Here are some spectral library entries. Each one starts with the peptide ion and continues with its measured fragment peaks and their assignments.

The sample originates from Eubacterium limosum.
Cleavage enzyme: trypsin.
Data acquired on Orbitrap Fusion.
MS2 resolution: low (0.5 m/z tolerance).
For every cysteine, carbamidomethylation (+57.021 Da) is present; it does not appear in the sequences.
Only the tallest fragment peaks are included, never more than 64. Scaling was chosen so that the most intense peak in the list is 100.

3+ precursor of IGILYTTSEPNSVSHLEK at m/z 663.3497
213.24 (2.1)
239.17 (3.5)
284.19 (7.7) (b3+)
352.27 (1.7)
369.34 (7.4)
384.20 (2.8)
397.42 (5.4) (b4+)
447.23 (6.4)
448.29 (1.6)
472.15 (2.7)
496.78 (2.6)
501.36 (1.6)
505.95 (7.4) (y9++)
515.36 (1.6)
532.44 (2.8)
543.54 (1.6)
557.73 (4.7)
560.36 (8.5) (b5+)
561.58 (3.1)
600.71 (5.0)
602.49 (1.5)
607.09 (11.2) (y16+++)
613.66 (8.1) (y11++ or y5+)
614.46 (7.1)
627.22 (2.8)
627.89 (14.6)
628.91 (8.0)
632.46 (2.9)
636.61 (2.9)
641.18 (3.0)
642.01 (3.1)
643.16 (3.9)
644.23 (2.2)
645.59 (4.1)
651.79 (7.6)
653.98 (3.0)
654.89 (2.0)
657.45 (2.0)
697.06 (1.5)
706.06 (2.1)
715.06 (47.5) (y13++)
716.00 (5.9)
787.76 (7.3)
796.66 (100.0) (y14++)
797.51 (22.4)
799.61 (1.8)
801.05 (1.5)
844.37 (7.9)
845.52 (1.5)
853.21 (61.2) (y15++)
854.11 (14.0)
909.76 (14.7) (y16++)
910.52 (4.3)
913.21 (2.0)
929.34 (1.8)
938.22 (25.5) (y17++)
939.06 (6.5)
942.56 (11.1)
943.57 (6.2)
1001.58 (9.5)
1010.63 (3.6) (y9+)
1011.62 (1.8) (y9+ M+1)
1113.68 (7.3)
1114.64 (4.8)
Chance of being right: 99%

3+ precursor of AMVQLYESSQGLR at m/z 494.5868
175.11 (7.5)
203.08 (5.8) (b2+)
268.22 (5.5)
324.19 (10.3) (y6++)
345.21 (25.0) (y3+)
353.65 (7.4) (b6++)
370.83 (6.4)
379.58 (8.5)
388.76 (47.5) (y7++)
402.73 (11.6)
418.45 (13.5) (b7++)
430.19 (5.0) (b4+)
432.21 (4.6)
450.11 (6.6)
455.71 (4.6)
458.10 (6.7)
458.91 (98.3)
460.01 (6.8)
461.41 (11.7)
462.48 (5.4)
464.27 (7.9)
467.52 (10.8)
468.80 (100.0)
470.23 (17.7) (y8++)
471.13 (4.9)
473.19 (18.4) (y4+)
474.12 (7.6) (y4+ M+1)
477.12 (4.6)
482.72 (88.4)
485.41 (17.1)
486.32 (17.8)
487.61 (5.4)
488.57 (28.7) (prec-H2O+++)
489.17 (8.6)
514.34 (14.2)
526.62 (5.4)
527.38 (9.4)
543.24 (15.5) (b5+)
544.23 (5.0) (b5+ M+1)
560.36 (12.0) (y5+ or b10-H2O++)
569.16 (5.8)
569.93 (4.9)
581.95 (5.1)
602.60 (12.3)
603.41 (7.3)
604.38 (5.0)
624.95 (5.4)
631.22 (8.8)
631.97 (6.1)
635.40 (5.4)
640.47 (15.6) (y11++)
647.26 (10.9) (y6+)
654.54 (6.0)
657.23 (7.9)
674.80 (14.6)
675.45 (4.9)
702.35 (8.3)
706.31 (30.2) (b6+ or y12++)
707.31 (11.8)
776.29 (4.4) (y7+)
801.45 (5.7)
804.31 (8.5)
835.48 (7.7) (b7+)
836.37 (4.5) (b7+ M+1)
Chance of being right: 99%

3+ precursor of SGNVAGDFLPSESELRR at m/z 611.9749
259.13 (5.8) (b3+)
313.25 (1.5)
330.30 (5.1)
331.27 (1.1)
341.18 (2.4) (b4-NH3+)
358.22 (14.0) (b4+)
359.31 (1.3) (b4+ M+1)
384.44 (1.6)
394.02 (1.1)
409.36 (1.9)
411.28 (1.5)
412.26 (6.1)
429.26 (8.7) (b5+)
430.26 (1.9) (b5+ M+1)
509.48 (2.2)
512.04 (1.2)
512.90 (1.6)
519.64 (1.1)
521.41 (1.8)
528.55 (1.2)
535.97 (1.1)
544.02 (4.4) (y9++)
559.73 (2.1)
564.75 (4.0)
577.10 (18.7) (y16-H2O+++)
577.93 (1.3)
581.37 (1.1)
585.59 (14.3)
586.30 (12.4)
588.74 (2.0)
590.23 (2.2)
594.09 (2.4)
601.40 (1.1)
602.89 (5.0)
604.19 (3.5)
606.15 (12.2) (prec-H2O+++)
617.32 (1.6)
635.41 (1.1)
675.05 (2.1) (y11++)
675.89 (1.2)
703.57 (55.1) (y12++)
704.40 (9.5)
705.21 (1.1)
708.81 (1.5)
719.88 (3.8)
739.10 (100.0) (y13++)
739.98 (20.6)
740.58 (2.5)
745.38 (1.1)
765.95 (1.3)
788.66 (7.3) (y14++)
789.53 (4.3)
791.42 (1.8)
793.65 (1.4)
802.62 (1.7)
817.46 (2.5)
818.52 (1.5)
835.05 (7.5)
836.68 (1.3)
837.60 (1.4)
846.72 (2.1)
879.80 (2.1)
898.43 (1.6)
900.54 (1.4)
Chance of being right: 99%

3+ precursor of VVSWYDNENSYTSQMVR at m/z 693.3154
274.16 (14.7) (y2+)
361.30 (7.9) (y6++)
405.24 (15.1) (y3+)
442.85 (9.3) (y7++)
533.29 (14.3) (y4+)
534.36 (5.5) (y4+ M+1)
588.90 (7.2) (b10-H2O++)
597.86 (23.4) (b10++)
617.36 (6.4) (b5-H2O+)
620.31 (30.5) (y5+)
621.37 (20.0)
622.26 (6.7)
635.46 (7.1) (b5+)
640.50 (84.5)
641.44 (10.2)
645.69 (5.1)
656.91 (8.6)
662.05 (5.6)
665.39 (8.7)
667.14 (61.9)
667.99 (8.0)
670.42 (53.1) (b11-H2O++)
671.34 (8.9)
672.49 (7.7)
675.59 (10.8)
676.38 (32.7)
679.24 (7.8) (b11++)
679.89 (7.6)
681.21 (34.4)
681.88 (100.0)
687.30 (8.6) (prec-H2O+++)
713.43 (5.9) (y12-H2O++)
721.33 (69.9) (y6+)
722.30 (27.3)
723.39 (8.5)
729.91 (35.7) (b12++)
730.98 (14.4)
764.49 (18.5) (b13-H2O++)
765.39 (6.2)
787.40 (10.1)
795.08 (18.4)
803.99 (7.3) (y13++)
828.48 (9.1) (b14-H2O++)
837.62 (11.3) (b14++)
838.43 (7.5)
884.38 (9.4) (y7+)
885.44 (9.5)
888.60 (8.7)
894.41 (5.7)
903.00 (46.8) (b15++)
903.97 (20.2)
922.65 (5.8)
931.56 (81.1)
932.41 (43.7)
940.54 (23.5) (y15++)
941.45 (10.0)
943.85 (15.2)
952.51 (59.5) (b16++)
953.46 (25.2)
971.39 (5.4) (y8+)
1176.37 (7.7)
1177.33 (5.0)
1194.42 (9.4) (b10+)
1195.45 (6.9) (b10+ M+1)
Chance of being right: 99%

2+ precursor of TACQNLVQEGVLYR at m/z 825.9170
338.18 (6.3) (y2+)
451.48 (13.1) (y3+)
452.35 (6.9)
493.43 (8.5)
569.99 (5.1)
607.36 (8.6) (y5+)
638.69 (7.7)
647.21 (36.0)
648.04 (20.1)
653.37 (6.9)
674.44 (6.6)
682.51 (7.8)
683.35 (6.5)
686.93 (6.2)
690.96 (5.9)
694.62 (7.3)
713.11 (6.8)
732.37 (12.6)
736.54 (13.4) (y6+)
737.51 (5.4) (y6+ M+1)
740.23 (13.0) (y12++)
740.96 (13.4)
742.05 (5.6)
759.80 (6.2)
763.18 (6.5)
783.37 (6.3)
790.41 (5.9)
791.73 (27.8)
793.80 (9.9)
794.85 (13.6)
799.39 (11.7)
800.65 (100.0)
801.78 (13.3)
803.28 (5.8)
804.70 (13.3)
812.26 (7.3)
817.22 (15.8) (prec-H2O++)
818.16 (10.7)
820.40 (5.9)
846.53 (6.8) (y7-H2O+)
864.55 (18.6) (y7+)
865.43 (7.3) (y7+ M+1)
931.41 (5.1)
934.52 (23.2)
963.62 (19.8) (y8+)
964.61 (7.7) (y8+ M+1)
971.46 (5.2)
979.63 (10.5)
985.29 (8.7)
1015.60 (17.3)
1045.62 (5.5)
1046.66 (5.5)
1047.58 (5.1)
1076.80 (7.3) (y9+)
1101.51 (6.3) (b10+)
1107.53 (6.1)
1176.68 (6.1)
1191.86 (9.5)
1200.59 (14.6) (b11+)
1201.65 (8.3) (b11+ M+1)
1202.93 (10.0)
1313.81 (8.2) (b12+)
1314.92 (5.6) (b12+ M+1)
1463.86 (5.9)
Chance of being right: 99%